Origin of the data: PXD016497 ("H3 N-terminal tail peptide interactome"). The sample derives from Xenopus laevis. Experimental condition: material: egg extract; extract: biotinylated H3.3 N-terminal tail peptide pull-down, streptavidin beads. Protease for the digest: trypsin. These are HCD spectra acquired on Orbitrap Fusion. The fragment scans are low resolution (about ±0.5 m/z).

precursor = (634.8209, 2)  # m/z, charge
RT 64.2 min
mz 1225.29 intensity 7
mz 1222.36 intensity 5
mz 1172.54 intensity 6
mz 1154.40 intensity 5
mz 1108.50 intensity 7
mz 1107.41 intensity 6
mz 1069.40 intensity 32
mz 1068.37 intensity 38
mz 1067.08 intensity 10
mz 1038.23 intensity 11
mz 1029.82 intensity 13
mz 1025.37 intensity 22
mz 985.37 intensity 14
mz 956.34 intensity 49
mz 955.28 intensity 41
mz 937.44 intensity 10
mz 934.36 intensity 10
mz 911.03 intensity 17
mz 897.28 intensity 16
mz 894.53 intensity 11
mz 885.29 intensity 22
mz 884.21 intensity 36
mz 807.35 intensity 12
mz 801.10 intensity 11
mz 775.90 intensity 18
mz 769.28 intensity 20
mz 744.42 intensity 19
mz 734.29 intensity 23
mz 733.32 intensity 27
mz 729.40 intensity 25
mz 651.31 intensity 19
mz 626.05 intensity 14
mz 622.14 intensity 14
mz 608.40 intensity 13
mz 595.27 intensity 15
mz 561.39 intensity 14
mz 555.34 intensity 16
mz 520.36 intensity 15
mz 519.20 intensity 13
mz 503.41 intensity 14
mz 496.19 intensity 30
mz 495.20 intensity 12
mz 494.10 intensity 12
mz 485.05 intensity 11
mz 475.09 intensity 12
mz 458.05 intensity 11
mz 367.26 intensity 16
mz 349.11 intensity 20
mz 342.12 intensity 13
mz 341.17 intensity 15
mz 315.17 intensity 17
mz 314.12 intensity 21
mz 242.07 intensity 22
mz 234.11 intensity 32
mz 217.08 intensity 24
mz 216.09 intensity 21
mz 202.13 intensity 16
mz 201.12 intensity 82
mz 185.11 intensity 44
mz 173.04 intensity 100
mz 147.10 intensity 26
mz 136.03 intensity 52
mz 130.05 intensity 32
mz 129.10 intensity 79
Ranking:
1) SLLADSSVFDSK [0.99]
Molecular formula: C55H89N13O21 | Error: -1.9 ppm | Explained intensity: 46% | Bond coverage: 9 of 11 | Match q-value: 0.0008 | Residues whose order the peaks leave open: S1-L2
Assigned peaks:
* 129.10 = y1-H2O
* 147.10 = y1
* 173.04 = a2
* 201.12 = b2
* 216.09 = y2-H2O
* 217.08 = y2-NH3
* 234.11 = y2
* 314.12 = b3
* 349.11 = y3
* 367.26 = b4-H2O
* 496.19 = y4
* 595.27 = y5
* 769.28 = y7
* 884.21 = y8
* 885.29 = y8 iso1
* 955.28 = y9
* 1068.37 = y10
* 1069.40 = y10 iso1